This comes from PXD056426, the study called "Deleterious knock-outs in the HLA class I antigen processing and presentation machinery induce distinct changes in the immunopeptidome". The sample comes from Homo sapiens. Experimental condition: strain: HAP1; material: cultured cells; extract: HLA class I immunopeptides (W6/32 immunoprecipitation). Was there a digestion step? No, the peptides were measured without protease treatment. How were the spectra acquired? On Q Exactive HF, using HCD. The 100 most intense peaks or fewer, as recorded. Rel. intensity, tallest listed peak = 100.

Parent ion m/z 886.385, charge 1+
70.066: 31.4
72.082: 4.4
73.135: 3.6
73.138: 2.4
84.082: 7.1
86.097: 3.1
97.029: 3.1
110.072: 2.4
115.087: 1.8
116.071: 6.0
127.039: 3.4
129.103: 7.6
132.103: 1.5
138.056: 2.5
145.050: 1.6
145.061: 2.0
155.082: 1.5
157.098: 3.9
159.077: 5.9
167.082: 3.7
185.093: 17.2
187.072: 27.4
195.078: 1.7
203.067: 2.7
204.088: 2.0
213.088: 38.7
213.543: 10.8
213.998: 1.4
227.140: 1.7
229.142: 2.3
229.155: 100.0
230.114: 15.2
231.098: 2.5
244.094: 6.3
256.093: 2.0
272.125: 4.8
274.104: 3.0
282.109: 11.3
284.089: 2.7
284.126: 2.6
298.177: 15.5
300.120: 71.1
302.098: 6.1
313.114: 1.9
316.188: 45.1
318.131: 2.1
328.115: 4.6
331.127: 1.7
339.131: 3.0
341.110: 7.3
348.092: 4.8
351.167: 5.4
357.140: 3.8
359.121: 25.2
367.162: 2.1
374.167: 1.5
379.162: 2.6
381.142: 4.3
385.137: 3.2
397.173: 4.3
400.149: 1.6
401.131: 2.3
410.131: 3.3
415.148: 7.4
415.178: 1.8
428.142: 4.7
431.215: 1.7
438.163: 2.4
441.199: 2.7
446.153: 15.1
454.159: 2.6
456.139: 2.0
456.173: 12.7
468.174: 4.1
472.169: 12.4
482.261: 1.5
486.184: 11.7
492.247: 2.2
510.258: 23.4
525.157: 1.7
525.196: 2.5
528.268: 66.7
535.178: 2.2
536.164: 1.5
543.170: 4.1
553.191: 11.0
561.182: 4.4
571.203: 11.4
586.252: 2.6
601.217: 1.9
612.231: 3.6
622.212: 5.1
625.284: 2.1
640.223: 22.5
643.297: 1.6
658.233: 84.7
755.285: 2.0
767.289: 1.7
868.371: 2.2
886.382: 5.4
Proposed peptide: GEGDPDSPL - confident, 99%
Chemical formula: C36H55N9O17
Calculated mass: 885.3716 Da
Matched intensity: 75%
Bonds covered: 7 of 8
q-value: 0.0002
Source protein: Pleckstrin homology domain-containing family H member 1 (PLEKHH1, Q9ULM0)
Residues: 816-824
Protein's organism: Homo sapiens
Measured neutral mass: 885.378 Da
Order not fixed by the main ion series: G1-E2
Fragment ions: 70.066 imm P; 86.097 imm L/I; 132.103 y1; 157.098 internal-SP-CO; 159.077 a2; 167.082 internal-SP-H2O; 185.093 internal-SP; 187.072 b2; 203.067 internal-DS; 213.088 internal-DP; 229.155 y2; 244.094 b3; 282.109 internal-PDS-H2O; 284.089 internal-EGD-H2O; 298.177 y3-H2O; 300.120 internal-PDS; 302.098 internal-EGD; 316.188 y3; 328.115 internal-DPD; 331.127 a4; 341.110 b4-H2O; 359.121 b4; 385.137 internal-GDPD; 397.173 internal-PDSP; 415.148 internal-DPDS; 431.215 y4; 438.163 b5-H2O; 456.173 b5; 510.258 y5-H2O; 528.268 y5; 553.191 b6-H2O; 571.203 b6; 625.284 y6-H2O; 640.223 b7-H2O; 643.297 y6; 658.233 b7; 755.285 b8; 868.371 precursor-H2O; 886.382 precursor